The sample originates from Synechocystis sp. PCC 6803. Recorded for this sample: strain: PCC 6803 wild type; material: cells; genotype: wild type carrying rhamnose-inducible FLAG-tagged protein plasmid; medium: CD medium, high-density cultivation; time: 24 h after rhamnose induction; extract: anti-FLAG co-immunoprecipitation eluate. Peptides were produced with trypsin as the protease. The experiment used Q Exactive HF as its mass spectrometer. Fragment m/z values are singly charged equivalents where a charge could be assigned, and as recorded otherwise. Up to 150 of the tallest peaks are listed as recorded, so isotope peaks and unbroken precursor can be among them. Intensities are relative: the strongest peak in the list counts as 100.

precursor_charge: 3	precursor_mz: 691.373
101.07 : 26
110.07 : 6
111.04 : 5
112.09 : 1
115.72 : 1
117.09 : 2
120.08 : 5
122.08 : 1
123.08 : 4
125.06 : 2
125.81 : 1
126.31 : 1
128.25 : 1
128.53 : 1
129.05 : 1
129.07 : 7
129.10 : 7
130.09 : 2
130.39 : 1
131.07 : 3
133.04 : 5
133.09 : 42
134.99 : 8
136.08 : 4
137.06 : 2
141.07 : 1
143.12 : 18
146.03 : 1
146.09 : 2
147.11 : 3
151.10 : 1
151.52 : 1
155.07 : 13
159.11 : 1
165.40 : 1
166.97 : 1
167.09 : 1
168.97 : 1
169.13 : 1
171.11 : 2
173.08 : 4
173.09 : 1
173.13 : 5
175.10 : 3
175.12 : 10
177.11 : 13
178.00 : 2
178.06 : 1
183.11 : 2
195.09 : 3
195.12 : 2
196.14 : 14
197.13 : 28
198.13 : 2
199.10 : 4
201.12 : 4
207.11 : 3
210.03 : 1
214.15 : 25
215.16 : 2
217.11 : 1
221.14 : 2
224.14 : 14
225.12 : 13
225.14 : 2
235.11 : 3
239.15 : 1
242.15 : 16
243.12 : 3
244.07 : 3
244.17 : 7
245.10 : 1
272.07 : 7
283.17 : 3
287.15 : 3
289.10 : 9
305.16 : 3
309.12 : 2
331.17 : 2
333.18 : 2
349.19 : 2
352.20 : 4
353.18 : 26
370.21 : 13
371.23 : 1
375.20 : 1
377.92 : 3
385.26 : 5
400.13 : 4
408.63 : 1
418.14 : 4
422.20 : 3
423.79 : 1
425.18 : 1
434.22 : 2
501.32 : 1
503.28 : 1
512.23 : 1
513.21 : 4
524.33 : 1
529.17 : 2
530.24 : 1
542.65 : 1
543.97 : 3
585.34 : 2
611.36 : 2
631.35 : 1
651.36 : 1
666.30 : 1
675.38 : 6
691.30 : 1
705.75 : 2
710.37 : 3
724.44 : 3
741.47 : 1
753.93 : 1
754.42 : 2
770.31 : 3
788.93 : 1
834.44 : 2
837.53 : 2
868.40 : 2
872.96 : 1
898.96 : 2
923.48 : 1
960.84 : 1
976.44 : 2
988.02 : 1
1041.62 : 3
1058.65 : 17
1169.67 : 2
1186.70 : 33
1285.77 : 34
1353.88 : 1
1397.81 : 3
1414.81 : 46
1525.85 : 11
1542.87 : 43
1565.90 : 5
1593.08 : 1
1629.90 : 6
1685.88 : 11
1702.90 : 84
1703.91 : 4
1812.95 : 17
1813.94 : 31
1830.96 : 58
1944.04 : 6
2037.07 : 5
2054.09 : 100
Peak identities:
* 175.12 = y1 +R
* 385.26 = y3 +PL
* 741.47 = y6 +LSR
* 501.32 = y8 2+ +FL
* 1058.65 = y9 +G
* 1186.70 = y10 +Q
* 1285.77 = y11 +V
* 1414.81 = y12 +E
* 1542.87 = y13 +Q
* 1702.90 = y14 +C[Carbamidomethyl]
* 1830.96 = y15 +Q
* 1944.04 = y16 +L
* 242.15 = b2 +QL
* 370.21 = b3 +Q
* 530.24 = b4 +C[Carbamidomethyl]
* 524.33 = y4-NH3
* 611.36 = y5-NH3
* 724.44 = y6-NH3
* 837.53 = y7-NH3
* 1041.62 = y9-NH3
* 1169.67 = y10-NH3
* 585.34 = y10-NH3 2+
* 1525.85 = y13-NH3
* 1685.88 = y14-NH3
* 1812.95 = y15-H2O
* 1813.94 = y15-NH3
* 224.14 = b2-H2O
* 225.12 = b2-NH3
* 352.20 = b3-H2O
* 353.18 = b3-NH3
* 512.23 = b4-H2O
* 513.21 = b4-NH3
* 770.31 = b6-NH3
* 868.40 = b7-H2O
* 101.07 = a1
* 214.15 = a2
* 173.13 = int. LS-CO
* 183.11 = int. LS-H2O
* 201.12 = int. LS
* 289.10 = int. QC[Carbamidomethyl]
* 400.13 = int. C[Carbamidomethyl]QE-H2O
* 418.14 = int. C[Carbamidomethyl]QE
* 112.09 = Imm-R-NH3
* 120.08 = Imm-F
* 133.04 = Imm-C(cam)
* 215.16 = a2 13C
* 225.14 = b2-H2O 13C
* 1703.91 = y14 13C
Rank 1: QLQC[Carbamidomethyl]QEVQGFLLSRPLR
Confidence: 99%
Formula: C90H150N28O26S; Monoisotopic mass: 2071.0997 Da; Bonds covered: 12 of 16; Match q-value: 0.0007; From protein: Slr1102 protein (slr1102, P72746); Location: 827-843; Protein's organism: Synechocystis sp.; Observed mass: 2071.097 Da; Residues the ladder does not order: F10-L11, L12-R14, P15-L16